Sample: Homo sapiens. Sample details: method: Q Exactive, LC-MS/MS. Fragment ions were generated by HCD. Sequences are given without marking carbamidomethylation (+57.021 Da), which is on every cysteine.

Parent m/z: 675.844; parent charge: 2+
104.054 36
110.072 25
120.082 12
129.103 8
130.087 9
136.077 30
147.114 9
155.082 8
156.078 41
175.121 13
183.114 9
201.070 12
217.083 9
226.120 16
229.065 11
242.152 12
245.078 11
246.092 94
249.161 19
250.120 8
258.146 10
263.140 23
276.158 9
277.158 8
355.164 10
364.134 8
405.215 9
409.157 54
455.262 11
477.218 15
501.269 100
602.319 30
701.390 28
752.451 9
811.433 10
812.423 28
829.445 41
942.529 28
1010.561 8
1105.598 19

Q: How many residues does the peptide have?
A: Residues: 11.

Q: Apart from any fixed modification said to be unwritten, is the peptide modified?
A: No.

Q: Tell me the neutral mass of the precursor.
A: It comes to 1349.673 Da, via (m/z − 1.00728) × 2.

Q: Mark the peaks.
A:
mz,ion
147.114,y(1) +K
276.158,y(2) +E
501.269,y(4) +PQ
602.319,y(5) +T
701.390,y(6) +V
829.445,y(7) +Q
942.529,y(8) +I
1105.598,y(9) +Y
246.092,b(2) +MN
409.157,b(3) +Y
129.103,y(1)-H2O
130.087,y(1)-NH3
258.146,y(2)-H2O
811.433,y(7)-H2O
812.423,y(7)-NH3
229.065,b(2)-NH3
226.120,internal-PQ
242.152,internal-IQ
249.161,internal-YI-CO
277.158,internal-YI
355.164,internal-PQE
405.215,internal-YIQ
104.054,immonium M
136.077,immonium Y

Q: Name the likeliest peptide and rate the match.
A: MNYIQVTPQEK
Est. probability: 0.99

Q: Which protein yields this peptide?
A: UV excision repair protein RAD23 homolog A (RAD23A, P54725), residues 311 to 321; number of other genes with the same peptide: 1.

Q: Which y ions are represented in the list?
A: y1, y2, y4, y5, y6, y7, y8 and y9.

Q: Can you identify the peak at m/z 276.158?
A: m/z 276.158 is due to y(2), that is, the last 2 residues (EK), charge 1+.

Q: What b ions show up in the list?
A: b2 and b3.